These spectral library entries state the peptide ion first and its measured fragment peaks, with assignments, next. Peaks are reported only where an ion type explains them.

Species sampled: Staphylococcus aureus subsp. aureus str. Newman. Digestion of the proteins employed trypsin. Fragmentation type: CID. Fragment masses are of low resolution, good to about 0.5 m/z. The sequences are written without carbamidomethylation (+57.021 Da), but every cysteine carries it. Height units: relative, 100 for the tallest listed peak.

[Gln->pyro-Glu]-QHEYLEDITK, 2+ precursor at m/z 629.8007
> (1112.61,10) = b9
> (1010.60,71) = y8
> (898.47,34) = b7
> (881.53,83) = y7
> (784.26,18) = b6 M+1
> (783.27,37) = b6
> (719.43,10) = y6 M+1
> (718.38,97) = y6
> (654.39,32) = b5
> (620.94,100) = prec-H2O(2+)
> (605.37,81) = y5
> (541.24,86) = b4
> (513.23,18) = a4
> (476.34,34) = y4
> (378.09,58) = b3
> (361.29,18) = y3
> (249.12,46) = b2
> (248.28,12) = y2
> (221.16,17) = a2
Reliability: 0.99

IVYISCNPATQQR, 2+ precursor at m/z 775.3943
> (1375.56,7) = b12
> (1337.71,16) = y11
> (1247.67,12) = b11
> (1229.64,8) = b11-H2O
> (1174.68,25) = y10
> (1119.56,10) = b10
> (1101.51,8) = b10-H2O
> (1062.58,11) = y9 M+1
> (1061.47,100) = y9
> (1018.49,30) = b9
> (974.59,41) = y8
> (957.49,7) = y8-NH3
> (947.59,12) = b8
> (850.45,23) = b7
> (833.35,11) = b7-NH3
> (814.47,41) = y7
> (766.66,64) = prec-H2O(2+)
> (736.36,11) = b6
> (700.33,68) = y6
> (669.38,96) = y11(2+)
> (576.40,11) = b5
> (532.33,21) = y4
> (531.26,9) = y9(2+)
> (489.27,9) = b4
> (461.27,11) = a4
> (431.23,15) = y3
> (376.14,33) = b3
> (303.13,10) = y2
Reliability: 0.99

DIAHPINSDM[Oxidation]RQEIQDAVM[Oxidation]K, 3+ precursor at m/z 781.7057
> (1025.79,16) = b18(2+)
> (964.58,12) = b9 M+1
> (963.51,21) = b9
> (954.21,100) = y16(2+)
> (940.78,21) = b16(2+)
> (743.66,18) = y19(3+)
> (691.02,50) = y11(2+)
> (682.17,19) = y17(3+) or y11-H2O(2+)
> (464.23,11) = y4
> (438.24,4) = b4 M+1
> (437.20,18) = b4
Reliability: 0.99